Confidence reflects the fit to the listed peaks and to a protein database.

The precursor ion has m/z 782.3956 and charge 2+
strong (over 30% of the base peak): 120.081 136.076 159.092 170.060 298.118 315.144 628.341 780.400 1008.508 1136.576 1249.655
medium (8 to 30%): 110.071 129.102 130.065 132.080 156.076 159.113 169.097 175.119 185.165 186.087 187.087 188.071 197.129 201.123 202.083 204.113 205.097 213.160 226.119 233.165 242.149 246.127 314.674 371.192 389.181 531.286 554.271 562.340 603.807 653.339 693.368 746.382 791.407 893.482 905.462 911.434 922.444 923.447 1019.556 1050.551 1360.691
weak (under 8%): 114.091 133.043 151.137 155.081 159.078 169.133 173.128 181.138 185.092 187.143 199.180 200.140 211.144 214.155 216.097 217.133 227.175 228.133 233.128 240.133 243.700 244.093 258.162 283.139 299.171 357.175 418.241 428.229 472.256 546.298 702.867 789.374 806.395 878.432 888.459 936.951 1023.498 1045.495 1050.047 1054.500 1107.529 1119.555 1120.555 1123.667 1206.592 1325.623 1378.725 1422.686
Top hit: WQLQDLSFQTAAR, very likely, 90%
Precursor mass error: -4.8 ppm | Cleavages seen: 9 of 12 | Source protein: UDP-glucose:glycoprotein glucosyltransferase 1 (UGGT1, Q9NYU2) | Protein positions: 321-333 | Neutral mass: 1562.777 Da | Residues the ladder does not order: W1-Q2, T10-A12
Labelled peaks:
  120.081 immonium F
  159.092 immonium W
  175.119 y(1)+
  298.118 b(2)-NH3+
  315.144 b(2)+
  357.175 internal LQD
  418.241 y(4)+
  428.229 b(3)+
  546.298 y(5)+
  693.368 y(6)+
  780.400 y(7)+
  893.482 y(8)+
  1008.508 y(9)+
  1136.576 y(10)+
  1249.655 y(11)+
  1360.691 y(12)-NH3+

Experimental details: The analysed material came from Homo sapiens. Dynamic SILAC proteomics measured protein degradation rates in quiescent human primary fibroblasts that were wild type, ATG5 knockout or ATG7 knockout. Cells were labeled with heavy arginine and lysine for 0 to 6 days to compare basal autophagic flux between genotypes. Fragment ions were generated by HCD.